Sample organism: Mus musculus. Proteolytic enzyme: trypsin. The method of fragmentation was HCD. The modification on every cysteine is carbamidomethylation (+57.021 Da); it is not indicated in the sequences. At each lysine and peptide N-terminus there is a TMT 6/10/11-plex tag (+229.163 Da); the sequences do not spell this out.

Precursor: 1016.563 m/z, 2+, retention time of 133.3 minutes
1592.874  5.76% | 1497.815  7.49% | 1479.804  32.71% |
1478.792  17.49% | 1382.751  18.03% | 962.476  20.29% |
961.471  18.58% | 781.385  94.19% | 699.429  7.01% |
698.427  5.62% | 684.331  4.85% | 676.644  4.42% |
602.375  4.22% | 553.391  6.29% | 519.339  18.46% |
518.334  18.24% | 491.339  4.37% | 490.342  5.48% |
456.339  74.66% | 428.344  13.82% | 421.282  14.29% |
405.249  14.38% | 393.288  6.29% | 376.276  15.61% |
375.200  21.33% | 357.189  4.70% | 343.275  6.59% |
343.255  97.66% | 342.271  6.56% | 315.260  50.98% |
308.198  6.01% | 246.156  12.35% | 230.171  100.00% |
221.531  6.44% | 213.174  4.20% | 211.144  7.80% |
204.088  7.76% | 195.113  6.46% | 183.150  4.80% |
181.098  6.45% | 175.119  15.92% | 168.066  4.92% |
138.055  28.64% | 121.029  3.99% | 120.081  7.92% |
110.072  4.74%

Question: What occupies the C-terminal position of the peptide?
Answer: R, arginine.

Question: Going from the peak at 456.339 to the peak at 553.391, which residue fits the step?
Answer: The gap equals 97.052 and corresponds to proline (P), which has a residue mass of 97.053.

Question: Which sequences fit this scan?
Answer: {"ILPPPLIPT[Phospho]PPPDEAR": "99%"}

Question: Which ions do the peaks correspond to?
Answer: 175.119 is y1, 246.156 is y2, 375.200 is y3, 684.331 is y6, 781.385 is y7, 343.255 is b1, 456.339 is b2, 553.391 is b3, 357.189 is y3-H2O, 961.471 is y9-H3PO4, 1478.792 is y14-H3PO4, 315.260 is a1, 428.344 is a2, 183.150 is int. LP-CO, 195.113 is int. PP, 211.144 is int. LP, 308.198 is int. LPP, 405.249 is int. LPPP, 421.282 is int. PPLI, 518.334 is int. PPPLI, 230.171 is intact tag, 962.476 is y9-H3PO4 iso1